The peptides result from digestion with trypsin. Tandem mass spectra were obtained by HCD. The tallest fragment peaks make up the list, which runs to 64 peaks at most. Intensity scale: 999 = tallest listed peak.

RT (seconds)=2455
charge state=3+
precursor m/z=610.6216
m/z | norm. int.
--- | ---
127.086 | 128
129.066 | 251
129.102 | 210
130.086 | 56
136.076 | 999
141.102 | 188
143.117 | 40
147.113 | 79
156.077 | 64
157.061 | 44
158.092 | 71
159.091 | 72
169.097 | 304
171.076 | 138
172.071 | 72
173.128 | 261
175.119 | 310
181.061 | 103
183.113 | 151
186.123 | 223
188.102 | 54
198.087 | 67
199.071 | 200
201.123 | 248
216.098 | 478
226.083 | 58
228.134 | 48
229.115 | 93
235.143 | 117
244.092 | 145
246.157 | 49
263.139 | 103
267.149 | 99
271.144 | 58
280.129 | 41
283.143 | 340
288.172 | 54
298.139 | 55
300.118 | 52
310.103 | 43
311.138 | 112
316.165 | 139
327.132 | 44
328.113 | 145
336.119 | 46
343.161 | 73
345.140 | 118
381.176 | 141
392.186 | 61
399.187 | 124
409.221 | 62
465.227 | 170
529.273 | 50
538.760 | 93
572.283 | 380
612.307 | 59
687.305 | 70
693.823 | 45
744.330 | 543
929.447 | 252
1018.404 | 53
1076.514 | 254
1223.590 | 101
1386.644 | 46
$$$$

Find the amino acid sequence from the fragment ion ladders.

Neutral mass 1828.843 Da (precursor m/z 610.6216, 3+).

y ions, from the C-terminus, starting at water plus a proton (19.018):
y1 175.119: +156.101 = R
y2 246.157: +71.038 = A
y3 409.221: +163.064 = Y
y4 572.283: +163.062 = Y
y5 687.305: +115.022 = D
y6 744.330: +57.025 = G
y7 929.447: +185.117 = K(+57.02)
y8 1076.514: +147.067 = F
y9 1223.590: +147.076 = F
y10 1386.644: +163.054 = Y
Going from the last y ion to the whole peptide (MH+): 443.21 = a gap, left open

b series, read from the N-terminus, starting from a proton (1.007):
b2 216.098: +215.091 = a gap that could be N + T, or Q + S
b3 345.140: +129.042 = E

Across the two ladders, b 345.140 to the complement of y 1386.644: 99.07 = V

Putting the steps together: <215.091>EVYFFK[Carbamidomethyl]GDYYAR. This is not a full sequence.

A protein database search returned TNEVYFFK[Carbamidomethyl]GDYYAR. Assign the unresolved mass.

215.091 = TN (calculated 215.091)
Its calculated mass is 1828.842 Da, and the precursor gives 1828.843.

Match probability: 0.90
Fragment annotation:
- y1 +R, 175.12
- y2 +A, 246.16
- y3 +Y, 409.22
- y4 +Y, 572.28
- y5 +D, 687.31
- y6 +G, 744.33
- y7 +K[Carbamidomethyl], 929.45
- y7++, 465.23
- y8 +F, 1076.51
- y8++, 538.76
- y9 +F, 1223.59
- y10 +Y, 1386.64
- y10++, 693.82
- b2 +TN, 216.10
- b3 +E, 345.14
- y1-NH3, 158.09
- b2-H2O, 198.09
- b2-NH3, 199.07
- b3-H2O, 327.13
- b3-NH3, 328.11
- a2, 188.10
- internal NE-H2O, 226.08
- internal VY-CO, 235.14
- internal NE, 244.09
- internal VY, 263.14
- internal YF-CO, 283.14
- internal YF, 311.14
- internal GDY, 336.12
- internal NEV, 343.16
- Imm-Y, 136.08